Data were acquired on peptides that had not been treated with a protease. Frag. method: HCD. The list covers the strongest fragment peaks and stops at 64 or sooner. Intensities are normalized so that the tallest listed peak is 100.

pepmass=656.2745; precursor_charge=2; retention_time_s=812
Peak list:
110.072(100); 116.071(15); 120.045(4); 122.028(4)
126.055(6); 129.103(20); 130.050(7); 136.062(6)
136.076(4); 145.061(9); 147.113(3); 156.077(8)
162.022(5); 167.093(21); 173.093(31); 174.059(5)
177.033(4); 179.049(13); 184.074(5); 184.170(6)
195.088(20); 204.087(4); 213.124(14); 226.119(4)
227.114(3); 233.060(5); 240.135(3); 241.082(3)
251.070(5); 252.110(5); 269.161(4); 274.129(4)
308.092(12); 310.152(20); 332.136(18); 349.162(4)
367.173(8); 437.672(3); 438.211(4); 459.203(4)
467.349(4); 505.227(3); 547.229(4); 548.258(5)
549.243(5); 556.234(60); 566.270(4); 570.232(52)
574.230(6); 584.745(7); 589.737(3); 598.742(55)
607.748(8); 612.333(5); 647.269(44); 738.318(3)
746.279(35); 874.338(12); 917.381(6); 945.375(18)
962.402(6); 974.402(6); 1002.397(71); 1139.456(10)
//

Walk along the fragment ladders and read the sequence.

Precursor m/z 656.2745, charge 2+, neutral mass 1310.534 Da.

We read the y series from the C-terminus, starting from water plus a proton (19.018):
y1 116.071: +97.053 = P
y2 173.093: +57.022 = G
y3 310.152: +137.059 = H
y4 367.173: +57.021 = G
y5 438.211: +71.038 = A
y6 566.270: +128.059 = Q
y8 738.318: +172.048 = a gap that may be D + G (this step gives no order)
MH+ minus the last y ion: 573.22 = a stretch that the mass alone does not identify

Series: b; read from: N-terminus; start: a proton (1.007):
b1 174.059: +173.052 = M with the terminal +42.01
b3 459.203: +285.144 = a gap that may be E + R, or V + W (this step gives no order)
b4 574.230: +115.027 = D
b6 746.279: +172.049 = a gap that may be D + G (this step gives no order)
b7 874.338: +128.059 = Q
b8 945.375: +71.037 = A
b9 1002.397: +57.022 = G
b10 1139.456: +137.059 = H
Taking water and the last b ion from MH+ leaves 154.08 = a gap that may be G + P (this step gives no order)

Together the steps give (ac)-M<gap 285.144>D<gap 172.049>QAGHGP, with each open stretch written as its mass.

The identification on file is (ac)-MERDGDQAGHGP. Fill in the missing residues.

285.144 = ER (calculated 285.144)
172.049 = GD (calculated 172.048)
The whole peptide comes to 1310.531 Da, against 1310.534 measured.

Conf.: 0.99
Marked peaks: y1 116.071 | y2 173.093 | y3 310.152 | y4 367.173 | y5 438.211 | y6 566.270 | y8 738.318 | y10^2 505.227 | b1 174.059 | b3 459.203 | b4 574.230 | b6 746.279 | b7 874.338 | b7^2 437.672 | b8 945.375 | b9 1002.397 | b10 1139.456 | b10^2 570.232 | b11^2 598.742 | y4-H2O 349.162 | y6-NH3 549.243 | b11-H2O^2 589.737 | a8 917.381 | a9 974.402 | p-H2O^2 647.269 | int. GH-CO 167.093 | int. GH 195.088 | int. GHG 252.110 | immonium H 110.072